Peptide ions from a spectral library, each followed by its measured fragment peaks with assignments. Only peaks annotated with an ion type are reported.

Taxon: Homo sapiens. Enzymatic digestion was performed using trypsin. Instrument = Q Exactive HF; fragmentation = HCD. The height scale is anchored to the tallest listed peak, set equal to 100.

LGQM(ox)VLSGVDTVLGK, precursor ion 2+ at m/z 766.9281
101.072 35 imm Q
129.103 17 y1-H2O
130.087 9 y1-NH3
143.119 5 a2
147.113 22 y1
171.113 10 b2
173.129 5 internal LS-CO
185.165 6 internal VL-CO
186.088 8 internal GQ
186.125 6 y2-H2O
201.124 7 internal LS
204.135 43 y2
213.161 5 internal VL
219.117 9 internal M(ox)V-CO
247.112 12 internal M(ox)V
271.178 6 a3
276.104 10 internal QM(ox)
299.173 41 b3
317.219 44 y3
333.123 19 internal GQM(ox)
360.198 11 internal M(ox)VL
375.171 5 internal QM(ox)V
382.210 7 b4-CH4SO
416.287 12 y4
432.193 12 internal GQM(ox)V
446.208 38 b4
481.280 13 b5-CH4SO
517.282 19 a5
528.250 10 b5-NH3
545.275 23 b5
594.364 9 b6-CH4SO
632.368 18 y6
658.358 9 b6
672.865 14 y13-H2O²⁺
731.431 6 y7
734.925 14 parent-CH4SO²⁺
758.408 7 parent-NH3²⁺
788.455 49 y8
857.471 5 y9-H2O
875.487 100 y9
970.562 4 y10-H2O
988.572 100 y10
1087.640 40 y11
1170.671 12 y12-CH4SO
1234.678 16 y12
Assignment confidence: 99%

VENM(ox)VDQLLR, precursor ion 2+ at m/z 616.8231
101.072 13 imm Q
102.056 23 imm E
158.093 5 y1-NH3
175.120 64 y1
201.124 77 a2
229.119 46 b2
288.204 30 y2
343.163 23 b3
361.155 6 internal NM(ox)V
373.119 15 internal ENM(ox)-H2O
391.129 5 internal ENM(ox)
401.288 19 y3
413.746 5 y7-CH4SO²⁺
445.742 5 y7²⁺
470.765 6 y8-CH4SO²⁺
490.200 13 b4
502.765 8 y8²⁺
512.323 5 y4-NH3
529.348 45 y4
584.823 11 parent-CH4SO²⁺
644.376 100 y5
743.445 78 y6
826.479 20 y7-CH4SO
890.479 19 y7
940.525 55 y8-CH4SO
987.489 6 y8-NH3
1004.527 34 y8
1069.574 10 y9-CH4SO
1133.563 6 y9
Assignment confidence: 99%